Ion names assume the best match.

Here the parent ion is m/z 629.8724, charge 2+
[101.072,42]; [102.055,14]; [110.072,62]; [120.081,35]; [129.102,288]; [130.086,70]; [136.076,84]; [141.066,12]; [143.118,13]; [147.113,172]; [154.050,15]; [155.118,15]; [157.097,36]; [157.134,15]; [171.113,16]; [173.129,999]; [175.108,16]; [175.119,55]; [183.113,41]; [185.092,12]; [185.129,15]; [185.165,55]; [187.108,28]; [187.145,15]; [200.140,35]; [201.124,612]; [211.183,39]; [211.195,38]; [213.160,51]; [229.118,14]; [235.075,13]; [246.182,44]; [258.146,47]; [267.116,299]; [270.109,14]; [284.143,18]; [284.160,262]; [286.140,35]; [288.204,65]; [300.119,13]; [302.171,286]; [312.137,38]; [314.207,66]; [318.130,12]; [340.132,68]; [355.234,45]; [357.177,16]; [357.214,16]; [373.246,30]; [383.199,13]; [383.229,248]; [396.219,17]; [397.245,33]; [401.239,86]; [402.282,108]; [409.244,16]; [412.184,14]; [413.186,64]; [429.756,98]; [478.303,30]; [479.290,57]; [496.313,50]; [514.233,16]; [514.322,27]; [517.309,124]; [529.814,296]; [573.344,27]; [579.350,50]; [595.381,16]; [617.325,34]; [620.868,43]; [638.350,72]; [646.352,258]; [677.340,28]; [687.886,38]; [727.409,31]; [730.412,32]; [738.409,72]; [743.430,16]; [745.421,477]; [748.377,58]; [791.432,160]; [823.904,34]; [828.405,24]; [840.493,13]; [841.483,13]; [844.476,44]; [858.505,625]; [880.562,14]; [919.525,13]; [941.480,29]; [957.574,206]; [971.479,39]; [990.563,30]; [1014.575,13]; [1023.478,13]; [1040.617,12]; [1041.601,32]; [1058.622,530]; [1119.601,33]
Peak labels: 102.055: immonium E, 129.102: y1-H2O, 130.086: y1-NH3, 147.113: y1, 173.129: a2, 183.113: b2-H2O, 185.165: int. VL-CO, 201.124: b2, 213.160: int. VL, 229.118: int. VE, 246.182: y2, 284.160: b3-H2O, 302.171: b3, 314.207: int. TVL, 373.246: a4, 383.229: b4-H2O, 401.239: b4, 402.282: y3, 429.756: y7^2, 479.290: y8^2, 496.313: b5-H2O, 514.322: b5, 517.309: y4, 529.814: y9^2, 579.350: y10^2, 595.381: b6-H2O, 620.868: precursor-H2O^2, 646.352: y5, 727.409: y6-H2O, 745.421: y6, 840.493: y7-H2O, 841.483: y7-NH3, 858.505: y7, 957.574: y8, 1040.617: y9-H2O, 1041.601: y9-NH3, 1058.622: y9
Candidates, best first:
  TVTVLVEN[Deamidated]RVK 99%
PTMs: deamidation on N8 | Chemical formula: C55H99N15O18 | Monoisotopic mass: 1257.7293 Da | Intensity explained: 73% | Cleavages seen: 10 of 10 | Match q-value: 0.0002 | Precursor neutral mass: 1257.730 Da | Residues the ladder does not order: none

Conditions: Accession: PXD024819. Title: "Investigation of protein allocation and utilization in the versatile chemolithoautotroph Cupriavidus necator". This sample is of Cupriavidus necator H16 origin. Conditions of this sample: strain: H16 (DSM 428); genome: GCA_000009285.2; material: whole cells; setting: chemostat steady state; medium: minimal medium, ammonium limitation (fructose carbon source); dilution rate: 0.25 per hour. Protein cleavage by trypsin. Note that the data were acquired on Q Exactive HF with HCD fragmentation.